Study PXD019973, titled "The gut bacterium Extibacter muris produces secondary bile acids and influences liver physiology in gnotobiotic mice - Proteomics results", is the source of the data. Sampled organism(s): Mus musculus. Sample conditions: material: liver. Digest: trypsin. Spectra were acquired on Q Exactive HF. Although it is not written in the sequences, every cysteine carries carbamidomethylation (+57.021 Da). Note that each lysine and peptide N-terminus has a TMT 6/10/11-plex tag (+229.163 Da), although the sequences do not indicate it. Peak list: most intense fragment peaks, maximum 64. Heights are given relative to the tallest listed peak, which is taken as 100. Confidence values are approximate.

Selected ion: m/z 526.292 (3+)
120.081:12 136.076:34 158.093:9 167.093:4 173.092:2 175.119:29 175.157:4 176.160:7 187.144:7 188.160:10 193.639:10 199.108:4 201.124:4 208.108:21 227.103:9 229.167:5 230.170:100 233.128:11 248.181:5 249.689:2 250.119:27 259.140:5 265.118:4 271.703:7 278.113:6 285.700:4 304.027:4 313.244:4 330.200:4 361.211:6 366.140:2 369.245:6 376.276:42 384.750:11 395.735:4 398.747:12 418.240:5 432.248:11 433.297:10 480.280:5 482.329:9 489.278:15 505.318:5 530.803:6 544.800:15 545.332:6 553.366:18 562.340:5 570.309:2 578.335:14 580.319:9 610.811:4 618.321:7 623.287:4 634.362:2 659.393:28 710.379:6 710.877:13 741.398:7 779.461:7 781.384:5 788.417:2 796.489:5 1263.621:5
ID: RLAPEYEAAATR
How sure: 99%
Share of listed intensity explained: 45%
Backbone bonds with an ion: 7 of 11
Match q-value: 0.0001
Order not fixed by the main ion series: L2-A3, P4-E5, A9-T11
Ions assigned: y1 at 175.119; y4 at 418.240; y5 at 489.278; y6 at 618.321; y7 at 781.384; b1++ at 193.639; b3++ at 285.700; b5 at 796.489; b5++ at 398.747; b6++ at 480.280; b7++ at 544.800; b8++ at 580.319; y1-NH3 at 158.093; y2-NH3 at 259.140; b2-NH3 at 482.329; b3-NH3 at 553.366; b5-NH3 at 779.461; immonium Y at 136.076; tag ion at 230.170